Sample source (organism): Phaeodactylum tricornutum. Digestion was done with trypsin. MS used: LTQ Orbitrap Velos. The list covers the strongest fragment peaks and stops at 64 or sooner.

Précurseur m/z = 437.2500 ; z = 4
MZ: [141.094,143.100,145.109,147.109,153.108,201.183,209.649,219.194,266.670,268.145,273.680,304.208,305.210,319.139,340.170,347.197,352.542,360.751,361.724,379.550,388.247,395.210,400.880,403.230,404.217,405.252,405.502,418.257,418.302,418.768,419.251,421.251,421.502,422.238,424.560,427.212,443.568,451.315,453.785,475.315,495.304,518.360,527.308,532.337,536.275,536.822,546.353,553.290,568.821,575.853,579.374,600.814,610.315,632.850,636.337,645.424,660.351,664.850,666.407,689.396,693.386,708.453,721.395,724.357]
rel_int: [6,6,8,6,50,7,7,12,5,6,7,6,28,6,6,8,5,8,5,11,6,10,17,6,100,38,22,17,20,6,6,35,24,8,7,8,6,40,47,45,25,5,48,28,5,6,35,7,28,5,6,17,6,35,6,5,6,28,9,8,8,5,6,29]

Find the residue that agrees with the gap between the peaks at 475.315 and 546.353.
A gap of 71.038 fits alanine (A), residue mass 71.037.

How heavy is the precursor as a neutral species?
From (m/z − 1.00728) × 4 we get 1744.971 Da.

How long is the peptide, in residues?
Residue count: 10.

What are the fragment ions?
304.208  y2^2+
305.210  tag ion
361.724  y3^2+
400.880  y7^3+
421.251  p-CH4SO^4+
421.502  p-CH4SO^4+ M+1
424.560  y8^3+
443.568  y9^3+
451.315  y1
453.785  y5^2+
475.315  b2
495.304  y6-CH4SO^2+
518.360  a3
527.308  y6^2+
546.353  b3
568.821  y7-CH4SO^2+
600.814  y7^2+
632.850  y9-CH4SO^2+
636.337  y8^2+
664.850  y9^2+
693.386  b4

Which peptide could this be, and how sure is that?
#1 [iTRAQ8plex]-LGAM[Oxidation]M[Oxidation]ALDRK[iTRAQ8plex] (0.99)

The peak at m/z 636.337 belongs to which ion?
m/z 636.337 = y8^2+; the last 8 residues (AMMALDRK), charge 2+.

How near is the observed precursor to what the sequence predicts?
The m/z calculates to 437.2520, so the error is -4.6 ppm.

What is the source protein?
CAAX prenyl protease (PTTT1_LOCUS39970, A0A8J9SF67), residues 376 to 385.

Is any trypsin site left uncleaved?
1 skipped, after R9.